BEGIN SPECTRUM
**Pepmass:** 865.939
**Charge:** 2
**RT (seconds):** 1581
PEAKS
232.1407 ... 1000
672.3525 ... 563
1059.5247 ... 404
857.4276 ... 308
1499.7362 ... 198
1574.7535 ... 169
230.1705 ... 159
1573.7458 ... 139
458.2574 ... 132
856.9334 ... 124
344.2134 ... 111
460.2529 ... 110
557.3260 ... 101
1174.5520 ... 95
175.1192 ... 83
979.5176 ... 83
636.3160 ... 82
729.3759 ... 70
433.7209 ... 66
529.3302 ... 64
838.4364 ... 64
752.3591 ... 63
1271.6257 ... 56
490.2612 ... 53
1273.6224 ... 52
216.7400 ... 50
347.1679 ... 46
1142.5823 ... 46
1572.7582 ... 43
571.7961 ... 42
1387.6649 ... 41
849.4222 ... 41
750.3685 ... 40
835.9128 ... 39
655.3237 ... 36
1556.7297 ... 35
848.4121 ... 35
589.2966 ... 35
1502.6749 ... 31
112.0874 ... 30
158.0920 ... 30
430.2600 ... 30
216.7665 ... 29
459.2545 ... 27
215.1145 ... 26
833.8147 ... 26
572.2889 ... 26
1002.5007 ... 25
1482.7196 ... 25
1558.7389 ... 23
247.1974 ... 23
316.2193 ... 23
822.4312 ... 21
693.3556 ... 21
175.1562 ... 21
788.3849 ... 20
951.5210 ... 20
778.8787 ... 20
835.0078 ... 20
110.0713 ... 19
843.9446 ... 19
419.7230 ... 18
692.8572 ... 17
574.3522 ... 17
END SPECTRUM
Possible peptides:
- [TMT6plex]-NNVDGHLYELDGR (99%)
PTMs: a TMT 6/10/11-plex tag on the N-terminus; Chemical formula: C71[13C]4H116N21[15N]O25; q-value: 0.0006; Protein match: Ubiquitin carboxyl-terminal hydrolase isozyme L1 (Uchl1, Q00981); Protein positions: 166-178; Neutral mass: 1729.863 Da; Peptide ends: one end was not made by the enzyme
Assignments: y1 (175.12); y2 (232.14); y3 (347.17); y4 (460.25); y5 (589.30); y6 (752.36); y8 (1002.50); y9 (1059.52); y10 (1174.55); y11 (1273.62); y12 (1387.66); b1 (344.21); b2 (458.26); b3 (557.33); b4 (672.35); b5 (729.38); b6²⁺ (433.72); b7 (979.52); b7²⁺ (490.26); b8 (1142.58); b8²⁺ (571.80); b9 (1271.63); b9²⁺ (636.32); b10²⁺ (692.86); b11 (1499.74); b11²⁺ (750.37); b12²⁺ (778.88); y1-NH3 (158.09); y2-NH3 (215.11); b4-NH3 (655.32); b11-NH3 (1482.72); a1 (316.22); a2 (430.26); a3 (529.33); a7 (951.52); parent-H2O²⁺ (856.93); parent-NH3²⁺ (857.43); imm H (110.07); imm R-NH3 (112.09); intact tag (230.17); b10²⁺ 13C (693.36)

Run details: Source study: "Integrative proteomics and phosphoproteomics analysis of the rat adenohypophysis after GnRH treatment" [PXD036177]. The material is from Rattus norvegicus. Sample details: material: adenohypophysis; multiplexed conditions: negative control and GnRH (gonadorelin) treated. Protease used: trypsin. The measurements used Q Exactive HF as the mass spectrometer and HCD for fragmentation.